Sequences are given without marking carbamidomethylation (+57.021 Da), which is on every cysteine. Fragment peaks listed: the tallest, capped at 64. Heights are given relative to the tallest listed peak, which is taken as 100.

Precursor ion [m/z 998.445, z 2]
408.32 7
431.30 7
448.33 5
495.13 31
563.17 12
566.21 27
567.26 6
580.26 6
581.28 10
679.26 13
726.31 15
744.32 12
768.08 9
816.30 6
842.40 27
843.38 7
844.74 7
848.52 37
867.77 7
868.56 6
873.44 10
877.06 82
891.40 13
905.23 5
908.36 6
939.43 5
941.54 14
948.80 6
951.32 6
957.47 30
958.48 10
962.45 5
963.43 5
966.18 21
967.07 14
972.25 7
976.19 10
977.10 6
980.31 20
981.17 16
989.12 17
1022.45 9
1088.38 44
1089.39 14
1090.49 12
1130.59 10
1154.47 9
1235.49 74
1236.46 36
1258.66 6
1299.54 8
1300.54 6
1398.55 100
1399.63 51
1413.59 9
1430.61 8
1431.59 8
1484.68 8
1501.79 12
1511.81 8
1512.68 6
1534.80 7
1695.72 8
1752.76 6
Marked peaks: y_3 = 408.32 | y_4 = 495.13 | y_5 = 566.21 | y_6 = 679.26 | y_7 = 842.40 | y_8 = 957.47 | y_9 = 1088.38 | y_10 = 1235.49 | y_11 = 1398.55 | y_12 = 1511.81 | y_14 = 1695.72 | y_14²⁺ = 848.52 | y_15 = 1752.76 | y_15²⁺ = 877.06 | y_16²⁺ = 941.54 | b_8 = 908.36 | b_10 = 1154.47 | b_12 = 1430.61 | y_8-H2O = 939.43 | b_6-H2O = 580.26 | b_6-NH3 = 581.28 | b_7-NH3 = 744.32 | b_8-NH3 = 891.40 | b_9-NH3 = 1022.45 | b_11-H2O = 1299.54 | b_12-NH3 = 1413.59 | b_13-NH3 = 1484.68 | y_5 M+1 = 567.26 | y_7 M+1 = 843.38 | y_8 M+1 = 958.48 | y_9 M+1 = 1089.39 | y_10 M+1 = 1236.46 | y_11 M+1 = 1399.63 | b_12 M+1 = 1431.59 | y_12 M+1 = 1512.68
Interpretation: NEGPSLYFMDYLASM[Oxidation]NK, 99%
Modifications: oxidation on M15 | Explained intensity: 73% | Bonds covered: 13 of 16 | Order taken from the database: P4-S5, M15-K17

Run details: Organism of origin: Magallana gigas. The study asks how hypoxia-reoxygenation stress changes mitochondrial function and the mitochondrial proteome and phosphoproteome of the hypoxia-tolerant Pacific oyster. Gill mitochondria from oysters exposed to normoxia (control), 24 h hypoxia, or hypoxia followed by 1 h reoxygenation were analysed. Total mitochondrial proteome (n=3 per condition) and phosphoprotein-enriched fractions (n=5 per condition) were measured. Sample details: material: gill mitochondria; extract: phosphoprotein-enriched mitochondrial proteins. The digest was prepared with trypsin. MS2 resolution: low (0.5 m/z tolerance).